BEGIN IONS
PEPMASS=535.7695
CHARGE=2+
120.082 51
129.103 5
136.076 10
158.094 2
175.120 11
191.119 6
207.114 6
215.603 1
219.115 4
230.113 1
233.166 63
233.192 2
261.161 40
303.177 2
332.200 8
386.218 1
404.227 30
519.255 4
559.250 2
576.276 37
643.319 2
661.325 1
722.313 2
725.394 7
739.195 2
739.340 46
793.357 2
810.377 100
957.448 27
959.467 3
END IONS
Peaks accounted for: [(175.120, "y1+"), (303.177, "y2+"), (404.227, "y3+"), (519.255, "y4+"), (576.276, "y5+"), (739.340, "y6+"), (810.377, "y7+"), (957.448, "y8+"), (261.161, "b2+"), (332.200, "b3+"), (158.094, "y1-NH3+"), (386.218, "y3-H2O+"), (559.250, "y5-NH3+"), (722.313, "y6-NH3+"), (793.357, "y7-NH3+"), (233.166, "a2+"), (191.119, "int FA-CO"), (219.115, "int FA"), (230.113, "int TQ"), (120.082, "imm F"), (136.076, "imm Y")]
Top candidate: IFAYGDTQR [0.99]
Formula: C48H71N13O15
Explained intensity: 94%
Cleavages seen: 8 of 8
Residues the ladder does not order: none

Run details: Sample species: Arabidopsis thaliana. Sample conditions: strain: Col-0; genotype: wild type; material: seedlings (cotyledons); treatment: none (no lincomycin); time: 6 days after sowing; extract: soluble protein fraction. The protein sample was treated with trypsin for digestion. Instrument: Q Exactive.